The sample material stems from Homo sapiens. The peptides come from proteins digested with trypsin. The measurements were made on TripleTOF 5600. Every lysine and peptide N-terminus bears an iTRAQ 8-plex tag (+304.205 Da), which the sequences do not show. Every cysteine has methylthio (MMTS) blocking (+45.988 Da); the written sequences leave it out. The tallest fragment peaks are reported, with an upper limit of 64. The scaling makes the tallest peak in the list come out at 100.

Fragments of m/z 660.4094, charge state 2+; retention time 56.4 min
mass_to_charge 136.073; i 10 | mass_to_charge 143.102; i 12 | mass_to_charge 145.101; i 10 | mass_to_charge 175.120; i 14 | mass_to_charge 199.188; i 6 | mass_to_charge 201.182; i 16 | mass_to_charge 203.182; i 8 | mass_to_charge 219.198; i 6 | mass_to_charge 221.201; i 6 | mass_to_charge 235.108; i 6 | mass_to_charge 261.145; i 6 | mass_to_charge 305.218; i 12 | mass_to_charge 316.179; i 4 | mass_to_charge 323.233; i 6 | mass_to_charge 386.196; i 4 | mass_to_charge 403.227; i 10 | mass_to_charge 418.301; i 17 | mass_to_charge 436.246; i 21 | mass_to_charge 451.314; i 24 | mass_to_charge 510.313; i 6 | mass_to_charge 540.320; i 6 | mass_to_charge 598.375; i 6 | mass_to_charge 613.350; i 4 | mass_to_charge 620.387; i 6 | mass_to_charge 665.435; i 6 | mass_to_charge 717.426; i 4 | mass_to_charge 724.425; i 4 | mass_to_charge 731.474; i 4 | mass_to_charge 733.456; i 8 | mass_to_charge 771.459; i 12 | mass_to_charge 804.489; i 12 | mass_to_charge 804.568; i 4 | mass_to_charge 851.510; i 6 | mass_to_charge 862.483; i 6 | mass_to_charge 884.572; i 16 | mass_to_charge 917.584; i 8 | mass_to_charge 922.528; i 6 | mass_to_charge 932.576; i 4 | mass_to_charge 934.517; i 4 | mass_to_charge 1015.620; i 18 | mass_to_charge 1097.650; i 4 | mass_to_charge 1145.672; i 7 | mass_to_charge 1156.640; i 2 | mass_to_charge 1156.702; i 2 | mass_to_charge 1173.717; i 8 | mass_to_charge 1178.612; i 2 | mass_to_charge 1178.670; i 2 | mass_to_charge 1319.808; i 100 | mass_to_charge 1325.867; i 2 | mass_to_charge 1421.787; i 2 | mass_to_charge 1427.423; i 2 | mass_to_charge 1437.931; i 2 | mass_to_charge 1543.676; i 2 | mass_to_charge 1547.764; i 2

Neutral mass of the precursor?
Using (m/z − 1.00728) × 2, the mass is 1318.804 Da.

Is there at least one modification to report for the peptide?
Modifications to report: none.

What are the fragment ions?
b1 at 436.246, y8 at 884.572, y1 at 175.120, y7 at 771.459, b5 at 804.489, y3 at 403.227, b4 at 733.456, b6 at 917.584, b8 at 1145.672, y3-NH3 at 386.196

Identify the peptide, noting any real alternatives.
MLALALLDR, highly likely, 90%

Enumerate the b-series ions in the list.
b1, b4, b5, b6 and b8.

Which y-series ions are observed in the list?
y1, y3, y7 and y8.

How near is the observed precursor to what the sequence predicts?
The computed m/z is 660.4048; the error is therefore +7.0 ppm.